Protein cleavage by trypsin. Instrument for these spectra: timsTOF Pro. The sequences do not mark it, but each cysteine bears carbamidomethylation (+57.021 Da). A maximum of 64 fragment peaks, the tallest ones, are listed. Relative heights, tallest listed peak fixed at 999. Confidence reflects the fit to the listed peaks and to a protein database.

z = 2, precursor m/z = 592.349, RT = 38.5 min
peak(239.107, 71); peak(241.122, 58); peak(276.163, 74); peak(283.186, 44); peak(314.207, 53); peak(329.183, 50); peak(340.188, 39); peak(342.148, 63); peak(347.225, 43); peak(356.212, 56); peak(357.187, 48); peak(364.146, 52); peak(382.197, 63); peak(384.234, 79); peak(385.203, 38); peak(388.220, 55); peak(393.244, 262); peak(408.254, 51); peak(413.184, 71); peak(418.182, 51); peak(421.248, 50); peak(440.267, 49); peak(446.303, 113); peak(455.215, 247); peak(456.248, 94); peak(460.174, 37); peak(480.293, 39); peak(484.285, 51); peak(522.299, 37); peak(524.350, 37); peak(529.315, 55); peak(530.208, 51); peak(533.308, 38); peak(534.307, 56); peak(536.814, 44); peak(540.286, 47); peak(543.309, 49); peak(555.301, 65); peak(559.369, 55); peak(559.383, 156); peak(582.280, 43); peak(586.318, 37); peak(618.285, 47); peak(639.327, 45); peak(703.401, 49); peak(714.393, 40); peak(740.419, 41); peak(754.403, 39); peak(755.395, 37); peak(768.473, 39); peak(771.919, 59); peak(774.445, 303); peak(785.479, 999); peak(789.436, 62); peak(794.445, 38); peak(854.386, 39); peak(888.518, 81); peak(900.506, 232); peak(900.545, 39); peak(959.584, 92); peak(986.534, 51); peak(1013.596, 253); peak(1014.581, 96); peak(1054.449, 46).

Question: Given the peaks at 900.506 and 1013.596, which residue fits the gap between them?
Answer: Gap of 113.090 observed, consistent with residue mass 113.084 for leucine or isoleucine (L/I).

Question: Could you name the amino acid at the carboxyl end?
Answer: That is lysine (K).

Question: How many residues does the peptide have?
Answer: Residues: 11.

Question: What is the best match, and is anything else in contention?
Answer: AVLDPEIVSLK, 99%

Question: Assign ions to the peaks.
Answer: 347.23 y3 +SLK | 446.30 y4 +V | 559.38 y5 +I | 785.48 y7 +PE | 393.24 y7^2 | 900.51 y8 +D | 1013.60 y9 +L | 384.23 y7-18^2 | 340.19 int(PEI) | 455.22 int(LDPE)